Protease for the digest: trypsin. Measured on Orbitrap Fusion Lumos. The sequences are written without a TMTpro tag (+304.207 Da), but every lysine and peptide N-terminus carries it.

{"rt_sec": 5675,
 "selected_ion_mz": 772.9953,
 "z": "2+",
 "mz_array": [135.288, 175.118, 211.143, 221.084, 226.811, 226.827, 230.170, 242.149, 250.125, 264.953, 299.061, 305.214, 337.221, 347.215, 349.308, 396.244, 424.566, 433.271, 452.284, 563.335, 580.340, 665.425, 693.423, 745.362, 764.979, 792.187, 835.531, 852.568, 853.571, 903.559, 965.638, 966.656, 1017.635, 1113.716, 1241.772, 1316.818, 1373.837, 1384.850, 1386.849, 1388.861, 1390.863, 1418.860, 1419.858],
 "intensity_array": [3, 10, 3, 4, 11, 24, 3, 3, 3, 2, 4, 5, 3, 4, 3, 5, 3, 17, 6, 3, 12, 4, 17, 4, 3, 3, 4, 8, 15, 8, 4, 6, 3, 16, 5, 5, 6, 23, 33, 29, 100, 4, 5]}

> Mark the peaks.
ion	m/z
y1	175.118
cleaved tag	305.214
b1	433.271
b2	580.340
a3	665.425
b3	693.423
y7-NH3	835.531
y7	852.568
b5	903.559
y8	965.638

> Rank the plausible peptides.
QFLPLIQLLR (99%)

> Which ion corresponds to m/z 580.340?
m/z: 580.340 | Ion: b2 | Description: the first 2 residues (QF), charge 1+